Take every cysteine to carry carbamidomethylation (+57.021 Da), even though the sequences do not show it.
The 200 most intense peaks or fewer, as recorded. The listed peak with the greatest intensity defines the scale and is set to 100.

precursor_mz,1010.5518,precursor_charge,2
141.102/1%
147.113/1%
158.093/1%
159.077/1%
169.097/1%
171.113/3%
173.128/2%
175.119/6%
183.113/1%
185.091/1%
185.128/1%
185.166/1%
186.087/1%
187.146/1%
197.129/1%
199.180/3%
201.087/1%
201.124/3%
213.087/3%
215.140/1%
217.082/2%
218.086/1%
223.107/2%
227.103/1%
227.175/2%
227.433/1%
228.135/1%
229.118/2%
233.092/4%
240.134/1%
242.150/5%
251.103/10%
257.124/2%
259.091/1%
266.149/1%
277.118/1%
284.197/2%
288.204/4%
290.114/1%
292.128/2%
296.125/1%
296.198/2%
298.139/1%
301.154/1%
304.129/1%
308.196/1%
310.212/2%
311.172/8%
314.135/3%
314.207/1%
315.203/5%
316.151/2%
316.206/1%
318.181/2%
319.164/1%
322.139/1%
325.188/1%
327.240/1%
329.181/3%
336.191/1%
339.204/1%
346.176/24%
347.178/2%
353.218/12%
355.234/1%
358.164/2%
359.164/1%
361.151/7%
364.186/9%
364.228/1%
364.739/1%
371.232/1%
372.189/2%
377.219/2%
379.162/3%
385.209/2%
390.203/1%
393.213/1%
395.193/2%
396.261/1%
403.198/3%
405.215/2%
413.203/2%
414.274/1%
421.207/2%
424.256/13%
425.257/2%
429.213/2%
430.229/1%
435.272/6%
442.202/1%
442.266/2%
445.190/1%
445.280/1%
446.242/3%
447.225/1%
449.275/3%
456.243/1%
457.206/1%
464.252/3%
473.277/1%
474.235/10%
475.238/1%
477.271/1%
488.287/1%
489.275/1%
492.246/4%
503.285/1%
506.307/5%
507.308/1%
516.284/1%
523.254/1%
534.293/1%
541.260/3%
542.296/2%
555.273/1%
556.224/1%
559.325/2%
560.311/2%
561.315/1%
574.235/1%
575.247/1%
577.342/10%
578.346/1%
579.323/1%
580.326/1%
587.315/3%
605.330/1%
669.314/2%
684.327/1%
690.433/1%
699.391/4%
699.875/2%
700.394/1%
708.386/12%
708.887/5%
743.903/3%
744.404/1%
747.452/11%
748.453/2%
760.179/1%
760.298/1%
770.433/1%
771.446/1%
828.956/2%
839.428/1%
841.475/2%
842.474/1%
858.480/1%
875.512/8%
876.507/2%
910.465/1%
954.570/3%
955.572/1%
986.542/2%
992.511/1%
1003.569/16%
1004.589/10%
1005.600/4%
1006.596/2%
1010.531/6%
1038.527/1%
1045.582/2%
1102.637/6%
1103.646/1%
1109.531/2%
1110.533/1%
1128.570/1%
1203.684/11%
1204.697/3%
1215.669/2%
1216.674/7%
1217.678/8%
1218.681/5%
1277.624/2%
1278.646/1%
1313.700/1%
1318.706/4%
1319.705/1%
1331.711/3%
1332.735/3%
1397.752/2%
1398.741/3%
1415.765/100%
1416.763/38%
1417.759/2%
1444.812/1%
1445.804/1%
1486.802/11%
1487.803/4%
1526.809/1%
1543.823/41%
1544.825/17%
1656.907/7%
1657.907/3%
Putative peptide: YSIIGAPDTVQQGLAAFIR
Estimated probability: 99%
Other possibilities: n/a
Chemical formula: C92H146N24O27 | Share of listed intensity explained: 69% | Backbone bonds with an ion: 17 of 18
Peaks accounted for: 1415.77 -> y13; 1543.82 -> y15; 1416.76 -> y13 iso1; 346.18 -> b3-H2O; 1544.83 -> y15 iso1; 1003.57 -> y9; 708.39 -> y13 2+; 747.45 -> y7; 1203.68 -> y11; 1486.80 -> y14; 577.34 -> y5; 251.10 -> b2; 364.19 -> b3; 875.51 -> y8; 311.17 -> internal-TVQ-H2O; 1656.91 -> y16; 175.12 -> y1; 1102.64 -> y10; 435.27 -> y3; 242.15 -> internal-IGA; 506.31 -> y4; 708.89 -> y13 2+ iso1; 1487.80 -> y14 iso1; 288.20 -> y2; 233.09 -> b2-H2O; 1318.71 -> y12; 449.28 -> a4; 1204.70 -> y11 iso1; 314.14 -> internal-PDT; 743.90 -> y14 2+; 541.26 -> internal-PDTVQ; 199.18 -> internal-II-CO; 329.18 -> internal-TVQ; 587.32 -> b6-H2O; 201.12 -> internal-SI; 1398.74 -> y13-NH3; 213.09 -> internal-PD; 1657.91 -> y16 iso1; 171.11 -> internal-IG; 227.18 -> internal-II; 217.08 -> internal-DT; 699.88 -> y13-NH3 2+; 1397.75 -> y13-H2O; 413.20 -> internal-PDTV; 748.45 -> y7 iso1; 223.11 -> a2; 986.54 -> y9-NH3; 347.18 -> b3-H2O iso1; 173.13 -> internal-SI-CO; 1417.76 -> y13 iso2; 296.20 -> internal-SII-H2O; 828.96 -> y16 2+; 284.20 -> internal-IIG; 316.15 -> internal-DTV; 257.12 -> internal-QQ; 1526.81 -> y15-NH3; 1103.65 -> y10 iso1; 169.10 -> internal-AP; 578.35 -> y5 iso1; 1319.71 -> y12 iso1; 690.43 -> y6; 296.13 -> internal-PDT-H2O; 314.21 -> internal-SII; 744.40 -> y14 2+ iso1; 516.28 -> b5-H2O; 141.10 -> internal-AP-CO; 371.23 -> internal-SIIG; 605.33 -> b6; 858.48 -> y8-NH3; 228.14 -> internal-VQ; 355.23 -> internal-IIGA; 185.09 -> internal-PD-CO; 336.19 -> a3; 534.29 -> b5; 298.14 -> internal-DTV-H2O; 477.27 -> b4; 183.11 -> internal-SI-H2O; 218.09 -> internal-DT iso1; 339.20 -> internal-IGAP; 507.31 -> y4 iso1; 185.13 -> internal-LA; 186.09 -> internal-QG; 158.09 -> y1-NH3

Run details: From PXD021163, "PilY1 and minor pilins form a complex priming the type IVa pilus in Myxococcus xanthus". Species sampled: Myxococcus xanthus DK 1622. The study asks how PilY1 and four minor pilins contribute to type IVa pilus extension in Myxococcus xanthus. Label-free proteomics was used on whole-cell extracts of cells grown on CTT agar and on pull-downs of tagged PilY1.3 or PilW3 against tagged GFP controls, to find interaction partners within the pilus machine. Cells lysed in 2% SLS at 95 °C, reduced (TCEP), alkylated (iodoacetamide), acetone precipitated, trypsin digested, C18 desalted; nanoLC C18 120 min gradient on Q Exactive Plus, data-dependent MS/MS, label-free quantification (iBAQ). Recorded for this sample: strain: DK1622 derivative. The sample was digested using trypsin.